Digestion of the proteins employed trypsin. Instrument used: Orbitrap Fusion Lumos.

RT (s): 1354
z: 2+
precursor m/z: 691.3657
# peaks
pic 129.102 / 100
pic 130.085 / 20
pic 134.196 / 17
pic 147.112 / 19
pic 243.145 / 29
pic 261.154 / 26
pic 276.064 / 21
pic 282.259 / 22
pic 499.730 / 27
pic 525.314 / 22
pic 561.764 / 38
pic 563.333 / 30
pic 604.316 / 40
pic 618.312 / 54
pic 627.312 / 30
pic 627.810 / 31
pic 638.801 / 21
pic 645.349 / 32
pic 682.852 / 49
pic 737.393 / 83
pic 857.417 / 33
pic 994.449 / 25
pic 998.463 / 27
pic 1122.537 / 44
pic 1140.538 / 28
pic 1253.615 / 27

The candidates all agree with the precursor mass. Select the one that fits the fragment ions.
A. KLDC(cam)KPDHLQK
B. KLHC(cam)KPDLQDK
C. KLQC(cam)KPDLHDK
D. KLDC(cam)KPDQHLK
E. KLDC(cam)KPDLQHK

KLDC(cam)KPDQHLK, choice D. Matching the b and y ions to the spectrum gives 9 for A, 5 for B, 5 for C, 11 for D and 9 for E.

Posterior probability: 99%
Explained peaks: y1 147.11, y4 525.31, y6 737.39, y9 1140.54, y10 1253.62, y10^2 627.31, b5 645.35, b7 857.42, b9 1122.54, b9^2 561.76, b10^2 618.31, y1-18 129.10, y1-17 130.09, precursor-17^2 682.85, int(DC(cam)) 276.06, y10^2 iso1 627.81